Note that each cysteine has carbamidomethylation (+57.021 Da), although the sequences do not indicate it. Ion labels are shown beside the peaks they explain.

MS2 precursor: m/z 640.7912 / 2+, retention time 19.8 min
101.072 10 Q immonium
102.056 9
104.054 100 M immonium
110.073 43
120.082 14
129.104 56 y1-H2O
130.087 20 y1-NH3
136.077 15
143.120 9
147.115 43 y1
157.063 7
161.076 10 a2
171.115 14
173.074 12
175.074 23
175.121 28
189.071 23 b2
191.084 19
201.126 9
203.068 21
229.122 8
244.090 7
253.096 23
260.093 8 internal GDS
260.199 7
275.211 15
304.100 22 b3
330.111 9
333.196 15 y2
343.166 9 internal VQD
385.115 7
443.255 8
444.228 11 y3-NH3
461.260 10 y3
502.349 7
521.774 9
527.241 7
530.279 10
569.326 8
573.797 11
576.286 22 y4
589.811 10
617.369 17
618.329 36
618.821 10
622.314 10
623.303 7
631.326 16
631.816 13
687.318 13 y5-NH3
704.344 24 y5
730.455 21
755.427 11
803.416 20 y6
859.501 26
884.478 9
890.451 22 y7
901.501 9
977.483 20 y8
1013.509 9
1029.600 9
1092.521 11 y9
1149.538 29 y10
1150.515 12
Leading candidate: MGDSSVQDQWK
Confidence in the match: high
Theoretical neutral mass: 1279.5503 Da
Precursor mass error: +13.7 ppm
Matched intensity: 46%
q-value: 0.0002
Precursor neutral mass: 1279.568 Da

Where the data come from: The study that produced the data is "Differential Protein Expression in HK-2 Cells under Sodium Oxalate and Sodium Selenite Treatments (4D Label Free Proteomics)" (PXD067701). The specimen is from Homo sapiens. Sample conditions: strain: HK-2; material: cells. The digesting enzyme was trypsin. Fragmentation by HCD; spectra measured on Q Exactive.